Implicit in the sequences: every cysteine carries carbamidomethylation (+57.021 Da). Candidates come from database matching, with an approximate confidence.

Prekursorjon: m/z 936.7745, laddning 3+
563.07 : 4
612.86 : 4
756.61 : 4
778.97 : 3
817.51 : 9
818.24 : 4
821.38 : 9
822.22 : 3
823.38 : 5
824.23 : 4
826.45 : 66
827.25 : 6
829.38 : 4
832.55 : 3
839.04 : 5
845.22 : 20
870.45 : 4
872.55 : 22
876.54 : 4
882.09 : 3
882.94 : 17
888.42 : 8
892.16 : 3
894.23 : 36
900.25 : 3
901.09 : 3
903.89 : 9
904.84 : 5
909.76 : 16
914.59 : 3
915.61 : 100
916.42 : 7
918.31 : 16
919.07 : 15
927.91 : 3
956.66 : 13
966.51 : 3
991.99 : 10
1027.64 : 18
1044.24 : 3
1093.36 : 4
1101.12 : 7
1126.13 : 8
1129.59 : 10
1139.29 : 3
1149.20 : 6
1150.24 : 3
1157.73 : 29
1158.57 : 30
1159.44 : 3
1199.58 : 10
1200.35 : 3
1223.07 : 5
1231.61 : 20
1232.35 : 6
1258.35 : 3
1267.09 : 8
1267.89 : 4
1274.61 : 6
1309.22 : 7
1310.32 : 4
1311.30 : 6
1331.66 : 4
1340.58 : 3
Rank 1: GAFAM[+15.9949]GGM[+15.9949]AAFIPSKDEEHNNQVLNK
Assignment confidence: 99%
Chemical formula: C120H186N34O40S2; Calculated monoisotopic mass: 2807.3007 Da; Intensity explained: 43%; Backbone bonds with an ion: 11 of 25; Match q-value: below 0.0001; Measured neutral mass: 2807.302 Da; Order not shown by the fragments: G1-A2, M5-G7, I12-E18, N20-L24, N25-K26
Fragment matches:
- y7, 829.38
- y8, 966.51
- y15 2+, 882.94
- y16 2+, 956.66
- y17 2+, 991.99
- y18 2+, 1027.64
- y19 2+, 1101.12
- y22 2+, 1231.61
- y23 2+, 1267.09
- y23 3+, 845.22
- y24 3+, 894.23
- b24 2+, 1274.61
- y14-H2O 2+, 817.51
- y14 2+ or b9, 826.45
- b25 3+ or y24-H2O 3+, 888.42
- y20 2+ or a12, 1129.59
- b12 or y21 2+, 1157.73

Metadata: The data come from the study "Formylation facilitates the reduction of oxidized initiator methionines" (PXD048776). The sample derives from Escherichia coli. In vitro reduction of oxidized formylated substrate by MsrA or MsrB; peptides analysed on a 30 cm C18 nanoLC column with an Easy nLC-1200 coupled to an Orbitrap Fusion Lumos, positive mode, data-dependent acquisition with CID ion-trap MS2. Conditions of this sample: method: C18 nanoLC, Orbitrap Fusion Lumos, positive mode, DDA CID. Proteins were digested with trypsin. Fragmentation by CID. Fragment masses are of low resolution, good to about 0.5 m/z.